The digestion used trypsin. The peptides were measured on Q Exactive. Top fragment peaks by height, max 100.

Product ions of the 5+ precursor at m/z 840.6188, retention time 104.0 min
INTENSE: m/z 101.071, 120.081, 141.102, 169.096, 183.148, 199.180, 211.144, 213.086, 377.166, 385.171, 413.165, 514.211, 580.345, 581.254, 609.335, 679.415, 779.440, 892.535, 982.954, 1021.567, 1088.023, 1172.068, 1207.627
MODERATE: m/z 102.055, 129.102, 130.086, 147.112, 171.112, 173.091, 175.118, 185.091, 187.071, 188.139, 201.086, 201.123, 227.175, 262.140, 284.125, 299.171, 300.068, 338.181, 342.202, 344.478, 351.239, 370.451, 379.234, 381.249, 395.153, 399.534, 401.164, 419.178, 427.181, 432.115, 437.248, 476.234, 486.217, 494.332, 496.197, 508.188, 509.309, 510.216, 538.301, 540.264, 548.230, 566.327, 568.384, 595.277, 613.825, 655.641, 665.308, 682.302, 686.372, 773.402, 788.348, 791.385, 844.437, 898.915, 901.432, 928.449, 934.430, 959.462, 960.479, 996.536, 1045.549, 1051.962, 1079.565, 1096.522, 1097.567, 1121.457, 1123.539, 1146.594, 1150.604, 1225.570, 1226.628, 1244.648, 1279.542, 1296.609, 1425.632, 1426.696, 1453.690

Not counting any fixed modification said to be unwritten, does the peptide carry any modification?
No, none to report.

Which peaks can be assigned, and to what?
101.071 = Q immonium | 102.055 = E immonium | 120.081 = F immonium | 129.102 = y1-H2O | 130.086 = y1-NH3 | 147.112 = y1 | 171.112 = b2 | 262.140 = y2 | 284.125 = internal PDA | 299.171 = b3 | 377.166 = y3 | 379.234 = internal PAPL | 381.249 = internal PLAV | 385.171 = internal TPDA | 413.165 = internal PDAE | 419.178 = internal STET | 427.181 = internal PAEE | 476.234 = y4 | 509.309 = b5 | 510.216 = internal PDAEP | 540.264 = internal PAEEI | 580.345 = b6 | 581.254 = internal PDAEPA | 655.641 = y18+++ | 679.415 = b7 | 686.372 = y6 | 773.402 = y7 | 844.437 = y8 | 898.915 = y16++ | 934.430 = y17++ | 959.462 = y9 | 982.954 = y18++ | 996.536 = b10 | 1079.565 = b11-H2O | 1088.023 = y20++ | 1096.522 = y10 | 1097.567 = b11 | 1123.539 = y21++ | 1172.068 = y22++ | 1225.570 = y11 | 1226.628 = b12-H2O | 1244.648 = b12 | 1296.609 = y12 | 1425.632 = y13

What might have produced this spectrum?
IGQPLAVSTETFVTPDAEPAPLPAEEIEAEHDASPLVDDK [confident]
Likely interfering peptide: LIDMGEEIGLATVYR (2+, m/z 840.44): 175.118 = y1 | 227.175 = b2 | 338.181 = y2 | 342.202 = b3 | 437.248 = y3 | 538.301 = y4 | 609.335 = y5 | 779.440 = y7 | 788.348 = b7 | 901.432 = b8 | 1021.567 = y9 | 1150.604 = y10 | 1207.627 = y11 | 1453.690 = y13